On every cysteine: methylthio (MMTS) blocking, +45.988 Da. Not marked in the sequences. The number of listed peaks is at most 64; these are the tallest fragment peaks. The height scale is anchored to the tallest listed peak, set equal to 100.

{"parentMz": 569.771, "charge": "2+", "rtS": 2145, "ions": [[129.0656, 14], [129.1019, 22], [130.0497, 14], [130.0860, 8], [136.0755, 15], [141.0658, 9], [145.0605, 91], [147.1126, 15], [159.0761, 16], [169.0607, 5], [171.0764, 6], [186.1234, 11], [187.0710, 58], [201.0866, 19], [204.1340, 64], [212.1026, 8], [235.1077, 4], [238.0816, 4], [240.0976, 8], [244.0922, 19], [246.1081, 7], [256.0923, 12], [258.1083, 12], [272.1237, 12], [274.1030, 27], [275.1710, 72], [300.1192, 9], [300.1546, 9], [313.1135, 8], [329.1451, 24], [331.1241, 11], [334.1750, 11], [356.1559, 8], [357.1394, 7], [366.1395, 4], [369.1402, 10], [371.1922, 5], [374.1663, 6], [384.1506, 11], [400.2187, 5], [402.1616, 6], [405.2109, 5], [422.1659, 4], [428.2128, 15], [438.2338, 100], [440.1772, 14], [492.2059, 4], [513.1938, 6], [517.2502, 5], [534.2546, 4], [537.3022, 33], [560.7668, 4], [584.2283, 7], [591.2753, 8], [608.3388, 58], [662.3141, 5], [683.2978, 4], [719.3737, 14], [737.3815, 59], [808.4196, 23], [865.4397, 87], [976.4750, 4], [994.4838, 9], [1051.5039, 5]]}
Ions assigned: y1 +K = 147.1126 | y2 +G = 204.1340 | y3 +A = 275.1710 | y4 +Y = 438.2338 | y5 +V = 537.3022 | y6 +A = 608.3388 | y7 +E = 737.3815 | y8 +A = 808.4196 | y9 +G = 865.4397 | y10 +E = 994.4838 | y11 +G = 1051.5039 | b2 +SG = 145.0605 | b3 +E = 274.1030 | b4 +G = 331.1241 | b5 +A = 402.1616 | y1-H2O = 129.1019 | y1-NH3 = 130.0860 | y2-H2O = 186.1234 | y7-H2O = 719.3737 | y10-H2O = 976.4750 | y11-H2O^2+ = 517.2502 | b3-H2O = 256.0923 | b4-H2O = 313.1135 | b5-H2O = 384.1506 | b6-H2O = 513.1938 | b7-H2O = 584.2283 | b8-H2O = 683.2978 | a3 = 246.1081 | a5 = 374.1663 | p-H2O^2+ = 560.7668 | internal GA = 129.0656 | internal GE-CO = 159.0761 | internal GE-H2O = 169.0607 | internal GE = 187.0710 | internal AE = 201.0866 | internal YA = 235.1077 | internal EGA-H2O = 240.0976 | internal GEG = 244.0922 | internal EGA = 258.1083 | internal AEA = 272.1237 | internal EAV = 300.1546 | internal GAEA = 329.1451 | internal AVY = 334.1750 | internal AEAV = 371.1922 | internal AVYA = 405.2109 | imm. Y = 136.0755
Top candidate: SGEGAEAVYAGK (almost certain)
Mods: none | Monoisotopic mass: 1137.5302 Da | Matched intensity: 88% | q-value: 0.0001

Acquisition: The biological source of the sample is Marchantia polymorpha. Proteins were subjected to digestion with trypsin. Instrument and fragmentation method: Orbitrap Exploris 480, HCD.